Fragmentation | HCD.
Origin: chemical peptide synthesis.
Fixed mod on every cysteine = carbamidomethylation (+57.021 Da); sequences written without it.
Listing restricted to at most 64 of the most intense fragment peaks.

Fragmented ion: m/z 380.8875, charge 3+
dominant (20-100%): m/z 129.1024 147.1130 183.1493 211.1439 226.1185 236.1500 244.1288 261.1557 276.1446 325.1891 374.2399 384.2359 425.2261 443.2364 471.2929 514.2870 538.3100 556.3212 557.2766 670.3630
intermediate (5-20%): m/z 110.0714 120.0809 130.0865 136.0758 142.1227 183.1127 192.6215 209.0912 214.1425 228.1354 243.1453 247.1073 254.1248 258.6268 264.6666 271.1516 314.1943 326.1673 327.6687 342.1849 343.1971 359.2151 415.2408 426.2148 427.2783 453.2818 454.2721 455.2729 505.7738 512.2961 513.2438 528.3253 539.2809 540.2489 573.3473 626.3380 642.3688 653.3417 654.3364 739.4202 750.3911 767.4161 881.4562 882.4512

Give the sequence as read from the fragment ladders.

Neutral precursor mass: 1139.641 Da, from m/z 380.8875 at charge 3+.

Series: y; read from: C-terminus; start: water plus a proton (19.018):
y1 147.1130: +128.0952 = K
y2 261.1557: +114.0427 = N
y3 374.2399: +113.0842 = L/I
y4 471.2929: +97.0530 = P
The gap from the last y ion to the whole peptide (MH+) is 669.36, which corresponds to an unassigned stretch

b ladder as read from the N-terminus, with a proton (1.007) as the base:
b2 228.1354: +227.1281 = a gap that could be A + R, or L/I + N, or Q + V
b3 384.2359: +156.1005 = R
b4 455.2729: +71.0370 = A
b5 556.3212: +101.0483 = T
b6 670.3630: +114.0418 = N
b7 767.4161: +97.0531 = P
MH+ - H2O - last b ion: 355.22 = an unassigned stretch

Result: <227.1281>RATNPLNK, incomplete where a mass is shown. Each L may be isoleucine.

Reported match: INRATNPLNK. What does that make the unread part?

227.1281: IN, 227.127 by calculation
Calculated mass 1139.641 Da; observed 1139.641 Da.

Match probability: 99%
Annotated peaks: 129.1024 y1-18 | 130.0865 y1-17 | 147.1130 y1 | 183.1493 internal PL-28 | 192.6215 b3^2 | 211.1439 internal PL | 228.1354 b2 | 236.1500 y4^2 | 243.1453 y2-18 | 244.1288 y2-17 | 261.1557 y2 | 271.1516 internal NR | 325.1891 internal NPL | 374.2399 y3 | 384.2359 b3 | 427.2783 a4 | 443.2364 internal NRAT | 453.2818 y4-18 | 455.2729 b4 | 471.2929 y4 | 505.7738 y9-17^2 | 514.2870 y9^2 | 528.3253 a5 | 538.3100 b5-18 | 556.3212 b5 | 642.3688 a6 | 653.3417 b6-17 | 670.3630 b6 | 739.4202 a7 | 750.3911 b7-17 | 767.4161 b7